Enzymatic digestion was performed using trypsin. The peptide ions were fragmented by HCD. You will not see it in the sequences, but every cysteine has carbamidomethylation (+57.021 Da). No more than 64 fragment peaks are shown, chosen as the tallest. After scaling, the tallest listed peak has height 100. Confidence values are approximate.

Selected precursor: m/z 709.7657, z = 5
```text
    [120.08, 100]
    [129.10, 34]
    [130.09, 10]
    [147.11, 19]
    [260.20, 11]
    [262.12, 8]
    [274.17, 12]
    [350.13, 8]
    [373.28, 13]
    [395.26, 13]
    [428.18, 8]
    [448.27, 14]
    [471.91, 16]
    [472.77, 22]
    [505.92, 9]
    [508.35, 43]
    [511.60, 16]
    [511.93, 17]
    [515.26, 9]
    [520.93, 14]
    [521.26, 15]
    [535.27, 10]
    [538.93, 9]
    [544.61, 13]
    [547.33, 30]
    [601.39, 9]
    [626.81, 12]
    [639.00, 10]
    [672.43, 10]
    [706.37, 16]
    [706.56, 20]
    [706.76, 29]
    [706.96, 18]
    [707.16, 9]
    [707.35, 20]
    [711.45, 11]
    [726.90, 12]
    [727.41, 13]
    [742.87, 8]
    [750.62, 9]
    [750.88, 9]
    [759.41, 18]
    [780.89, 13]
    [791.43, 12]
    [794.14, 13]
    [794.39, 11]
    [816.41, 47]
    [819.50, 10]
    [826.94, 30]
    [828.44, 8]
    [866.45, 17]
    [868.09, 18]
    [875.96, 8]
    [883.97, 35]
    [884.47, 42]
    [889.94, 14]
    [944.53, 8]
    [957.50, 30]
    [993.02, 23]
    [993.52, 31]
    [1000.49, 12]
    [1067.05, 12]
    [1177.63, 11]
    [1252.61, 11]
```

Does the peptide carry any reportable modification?
Modifications to report: none.

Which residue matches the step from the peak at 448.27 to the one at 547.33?
Observed 99.06, residue mass 99.07, matched to valine (V).

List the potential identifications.
RYKVPDGKPENEFAFNAEFKDKDFAIDIIK 99%

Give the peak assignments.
[(120.08, "immonium F"), (816.41, "b14^2"), (884.47, "y15^2 M+1"), (883.97, "y15^2"), (129.10, "y1-18"), (993.52, "y17^2 M+1"), (826.94, "y14^2"), (547.33, "b4"), (957.50, "y16^2"), (706.76, "p-17^5 M+2"), (993.02, "y17^2"), (472.77, "b8^2"), (707.35, "b12^2"), (706.56, "p-17^5 M+1"), (147.11, "y1"), (706.96, "p-17^5 M+3"), (759.41, "b6"), (471.91, "b12^3"), (706.37, "p-17^5"), (521.26, "b13^3 M+1"), (520.93, "b13^3"), (889.94, "b15^2"), (448.27, "b3"), (780.89, "b13^2"), (727.41, "y12^2 M+1"), (544.61, "b14^3"), (373.28, "y3"), (791.43, "y13^2"), (726.90, "y12^2"), (274.17, "b4^2"), (1252.61, "y21^2"), (260.20, "y2"), (1177.63, "y10"), (672.43, "y6"), (819.50, "y7"), (130.09, "y1-17"), (601.39, "y5"), (944.53, "b8"), (262.12, "FN internal")]